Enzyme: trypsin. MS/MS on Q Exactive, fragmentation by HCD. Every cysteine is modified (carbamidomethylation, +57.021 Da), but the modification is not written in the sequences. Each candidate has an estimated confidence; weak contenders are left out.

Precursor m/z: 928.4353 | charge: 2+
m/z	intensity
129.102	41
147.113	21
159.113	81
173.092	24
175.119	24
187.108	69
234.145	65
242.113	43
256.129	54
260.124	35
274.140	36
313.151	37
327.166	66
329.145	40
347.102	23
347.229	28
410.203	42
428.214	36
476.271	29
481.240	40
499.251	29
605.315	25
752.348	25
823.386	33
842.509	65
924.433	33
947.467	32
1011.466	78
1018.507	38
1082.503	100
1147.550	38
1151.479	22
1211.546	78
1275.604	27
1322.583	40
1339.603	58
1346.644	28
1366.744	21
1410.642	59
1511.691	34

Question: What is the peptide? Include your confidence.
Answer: SVSATAQQ[Deamidated]ASTAM[Oxidation]EEISK
Assignment confidence: 98%
Other contenders: none

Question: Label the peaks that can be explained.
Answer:
147.113 → y1
234.145 → y2
347.229 → y3
476.271 → y4
605.315 → y5
752.348 → y6
823.386 → y7
924.433 → y8
1011.466 → y9
1082.503 → y10
1211.546 → y11
1339.603 → y12
1410.642 → y13
1511.691 → y14
187.108 → b2
274.140 → b3
129.102 → y1-H2O
947.467 → y9-CH4SO
1018.507 → y10-CH4SO
1147.550 → y11-CH4SO
1275.604 → y12-CH4SO
1322.583 → y12-NH3
1346.644 → y13-CH4SO
256.129 → b3-H2O
327.166 → b4-H2O
428.214 → b5-H2O
499.251 → b6-H2O
159.113 → a2
173.092 → AT internal
242.113 → SAT-H2O internal
260.124 → SAT internal
329.145 → AQQ[Deamidated] internal

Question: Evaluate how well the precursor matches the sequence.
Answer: The m/z calculates to 928.4331, so the error is +2.3 ppm.

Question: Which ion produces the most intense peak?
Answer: m/z 1082.503 is due to y10, that is, the last 10 residues (ASTAMEEISK), charge 1+.

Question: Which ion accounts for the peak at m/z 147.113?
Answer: The peak at m/z 147.113 comes from y1, that is, the last residue (K), charge 1+.

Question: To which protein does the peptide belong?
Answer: Methyl-accepting chemotaxis sensory transducer (Cthe_3156, A3DK72, Acetivibrio thermocellus), residues 125 to 142.